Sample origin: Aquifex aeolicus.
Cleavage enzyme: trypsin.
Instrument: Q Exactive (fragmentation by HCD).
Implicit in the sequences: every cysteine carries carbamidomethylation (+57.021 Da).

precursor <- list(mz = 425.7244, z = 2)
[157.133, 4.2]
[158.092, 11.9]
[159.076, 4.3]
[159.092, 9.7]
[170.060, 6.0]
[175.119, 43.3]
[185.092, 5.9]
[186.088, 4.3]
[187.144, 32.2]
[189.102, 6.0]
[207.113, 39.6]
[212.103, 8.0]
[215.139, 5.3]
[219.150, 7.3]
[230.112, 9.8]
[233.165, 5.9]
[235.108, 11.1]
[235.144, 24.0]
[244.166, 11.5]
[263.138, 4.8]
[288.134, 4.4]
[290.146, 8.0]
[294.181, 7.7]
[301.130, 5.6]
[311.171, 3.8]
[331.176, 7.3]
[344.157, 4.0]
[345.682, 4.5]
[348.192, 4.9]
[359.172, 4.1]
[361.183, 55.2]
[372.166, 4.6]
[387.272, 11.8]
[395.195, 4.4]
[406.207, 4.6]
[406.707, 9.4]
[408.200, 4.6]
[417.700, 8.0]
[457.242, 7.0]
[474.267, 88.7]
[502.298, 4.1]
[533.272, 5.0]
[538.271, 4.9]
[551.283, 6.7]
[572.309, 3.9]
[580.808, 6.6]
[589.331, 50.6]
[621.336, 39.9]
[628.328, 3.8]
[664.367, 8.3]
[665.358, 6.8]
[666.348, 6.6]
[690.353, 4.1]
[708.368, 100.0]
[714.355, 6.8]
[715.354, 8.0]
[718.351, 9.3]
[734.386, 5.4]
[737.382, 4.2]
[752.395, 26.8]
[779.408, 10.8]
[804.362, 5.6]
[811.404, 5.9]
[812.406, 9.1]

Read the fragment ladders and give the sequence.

Given a precursor m/z of 425.7244 and a charge of 2+, the neutral mass equals 849.434 Da.

y ions, from the C-terminus, starting at water plus a proton (19.018):
y1 175.119: +156.101 = R
y2 290.146: +115.027 = D
y3 361.183: +71.037 = A
y4 474.267: +113.084 = L/I
y5 621.336: +147.069 = F
y6 708.368: +87.032 = S
y7 779.408: +71.040 = A
What is left from the last y ion to MH+: 71.03 = A

The peptide matched here is AASFLADR; its mass is calculated as 849.434 Da. These steps cannot tell L from I.

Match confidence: very strong, 99%
Labelled peaks: {"y1-NH3": 158.09, "int(AS)": 159.08, "y1": 175.12, "int(SF-CO)": 207.11, "b3-H2O": 212.10, "b3": 230.11, "int(SF)": 235.11, "y2": 290.15, "y5++": 311.17, "y3-NH3": 344.16, "y6-H2O++": 345.68, "int(SFL)": 348.19, "b4-H2O": 359.17, "y3": 361.18, "y4-NH3": 457.24, "y4": 474.27, "y5": 621.34, "y6-H2O": 690.35, "y6": 708.37, "y7": 779.41}